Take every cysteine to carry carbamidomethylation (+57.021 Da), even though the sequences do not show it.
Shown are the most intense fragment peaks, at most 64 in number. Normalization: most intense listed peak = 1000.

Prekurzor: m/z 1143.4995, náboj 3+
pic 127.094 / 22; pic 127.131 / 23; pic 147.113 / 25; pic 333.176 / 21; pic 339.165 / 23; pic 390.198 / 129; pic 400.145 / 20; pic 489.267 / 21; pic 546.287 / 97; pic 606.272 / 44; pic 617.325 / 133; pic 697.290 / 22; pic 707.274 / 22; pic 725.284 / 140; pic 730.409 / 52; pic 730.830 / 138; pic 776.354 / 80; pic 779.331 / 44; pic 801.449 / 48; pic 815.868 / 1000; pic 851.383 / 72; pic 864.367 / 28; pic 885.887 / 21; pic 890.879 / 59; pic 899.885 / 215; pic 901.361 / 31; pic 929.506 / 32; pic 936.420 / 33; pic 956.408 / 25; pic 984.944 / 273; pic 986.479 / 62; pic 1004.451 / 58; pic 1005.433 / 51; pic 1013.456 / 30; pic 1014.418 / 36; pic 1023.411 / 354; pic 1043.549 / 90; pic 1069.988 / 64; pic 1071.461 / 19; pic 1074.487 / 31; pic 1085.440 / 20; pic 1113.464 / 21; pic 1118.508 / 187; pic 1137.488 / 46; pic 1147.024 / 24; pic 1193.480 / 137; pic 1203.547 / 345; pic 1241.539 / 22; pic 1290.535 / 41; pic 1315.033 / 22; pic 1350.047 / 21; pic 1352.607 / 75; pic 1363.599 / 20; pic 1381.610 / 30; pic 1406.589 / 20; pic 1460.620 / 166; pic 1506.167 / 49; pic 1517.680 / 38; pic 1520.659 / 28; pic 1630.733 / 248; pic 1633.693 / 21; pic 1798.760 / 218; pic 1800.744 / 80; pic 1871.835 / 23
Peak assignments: 147.113 = y1 +K, 333.176 = y3 +GE, 390.198 = y4 +G, 489.267 = y5 +V, 546.287 = y6 +G, 617.325 = y7 +A, 730.409 = y8 +I, 801.449 = y9 +A, 929.506 = y11 +GA, 1043.549 = y13 +GG, 1363.599 = y15 +CC, 730.830 = y16 2+ +P, 1517.680 = y17 +G, 1630.733 = y18 +P(ox), 815.868 = y18 2+, 851.383 = y19 2+ +A, 1871.835 = y21 +P(ox)G, 936.420 = y21 2+, 984.944 = y22 2+ +P, 1013.456 = y23 2+ +G, 1069.988 = y24 2+ +P(ox), 1118.508 = y25 2+ +P, 1147.024 = y26 2+ +G, 1203.547 = y27 2+ +P(ox), 1352.607 = y30 2+ +P(ox)GQ, 1506.167 = y33 2+ +P(ox)GH, 725.284 = b8, 1023.411 = b11 +P(ox)GQ, 1193.480 = b13 +P(ox)G, 1290.535 = b14 +P, 779.331 = b17 2+ +P(ox)GP, 864.367 = b19 2+ +P(ox)G, 1798.760 = b20 +A, 899.885 = b20 2+, 956.408 = b21 2+ +P(ox), 1113.464 = b24 2+ +GPC, 1350.047 = b30 2+, 1406.589 = b31 2+ +I, 1004.451 = y23-H2O 2+, 400.145 = b5-H2O, 707.274 = b8-H2O, 890.879 = b20-H2O 2+, 697.290 = a8, 1137.488 = precursor-H2O 3+, 339.165 = internal-PP(ox)GA
Plausible peptides:
1) GSEGSP(ox)GHP(ox)GQP(ox)GPP(ox)GPP(ox)GAP(ox)GPCCGGGAAIAGVGGEK - 0.70
Neutral mass: 3427.477 Da

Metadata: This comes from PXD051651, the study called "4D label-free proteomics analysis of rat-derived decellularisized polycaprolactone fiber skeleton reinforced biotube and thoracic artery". Taxonomy: Rattus norvegicus. enzyme=trypsin. Fragmentation by HCD; spectra measured on Orbitrap Fusion.